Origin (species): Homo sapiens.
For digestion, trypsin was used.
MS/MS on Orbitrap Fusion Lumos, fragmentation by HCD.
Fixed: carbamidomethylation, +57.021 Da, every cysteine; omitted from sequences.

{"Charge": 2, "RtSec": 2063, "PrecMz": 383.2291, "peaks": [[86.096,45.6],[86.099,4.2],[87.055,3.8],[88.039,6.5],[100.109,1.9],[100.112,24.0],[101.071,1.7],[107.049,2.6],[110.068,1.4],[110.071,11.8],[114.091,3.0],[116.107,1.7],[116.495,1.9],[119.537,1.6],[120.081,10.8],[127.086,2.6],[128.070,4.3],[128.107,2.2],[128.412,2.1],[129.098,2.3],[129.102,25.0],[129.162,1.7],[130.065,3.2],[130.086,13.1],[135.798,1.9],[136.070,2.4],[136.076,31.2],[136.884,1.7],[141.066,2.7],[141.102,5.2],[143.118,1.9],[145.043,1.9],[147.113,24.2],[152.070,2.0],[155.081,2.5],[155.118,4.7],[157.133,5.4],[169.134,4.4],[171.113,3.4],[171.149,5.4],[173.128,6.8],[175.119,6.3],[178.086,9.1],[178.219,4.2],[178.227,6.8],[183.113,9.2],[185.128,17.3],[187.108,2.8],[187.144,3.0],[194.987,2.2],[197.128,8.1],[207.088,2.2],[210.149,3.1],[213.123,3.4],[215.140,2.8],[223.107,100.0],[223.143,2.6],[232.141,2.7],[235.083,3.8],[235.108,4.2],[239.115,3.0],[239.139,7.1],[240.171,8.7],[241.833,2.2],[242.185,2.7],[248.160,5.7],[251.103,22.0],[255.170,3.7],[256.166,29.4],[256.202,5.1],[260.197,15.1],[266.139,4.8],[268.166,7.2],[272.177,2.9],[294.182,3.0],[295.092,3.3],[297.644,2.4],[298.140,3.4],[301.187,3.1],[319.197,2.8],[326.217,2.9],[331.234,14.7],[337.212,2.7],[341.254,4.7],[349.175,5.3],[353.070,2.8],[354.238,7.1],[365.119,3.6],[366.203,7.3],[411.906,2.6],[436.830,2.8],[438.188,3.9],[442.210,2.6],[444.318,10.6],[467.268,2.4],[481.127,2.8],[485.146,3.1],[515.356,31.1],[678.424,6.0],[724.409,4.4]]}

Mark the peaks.
147.113 (y(1)), 260.197 (y(2)), 331.234 (y(3)), 444.318 (y(4)), 515.356 (y(5)), 678.424 (y(6)), 251.103 (b(2)), 129.102 (y(1)-H2O), 130.086 (y(1)-NH3), 242.185 (y(2)-H2O), 223.107 (a(2)), 157.133 (internal AL-CO), 185.128 (internal AL), 235.108 (internal YA), 256.166 (internal ALA), 86.096 (immonium L/I), 136.076 (immonium Y)

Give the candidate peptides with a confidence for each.
SYALALK (confidence 0.99)

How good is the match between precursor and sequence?
+0.5 ppm, based on a calculated m/z of 383.2289.

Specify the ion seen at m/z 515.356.
That peak, m/z 515.356, is y(5): the last 5 residues (ALALK), charge 1+.

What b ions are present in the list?
b2.

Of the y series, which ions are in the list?
y1, y2, y3, y4, y5 and y6.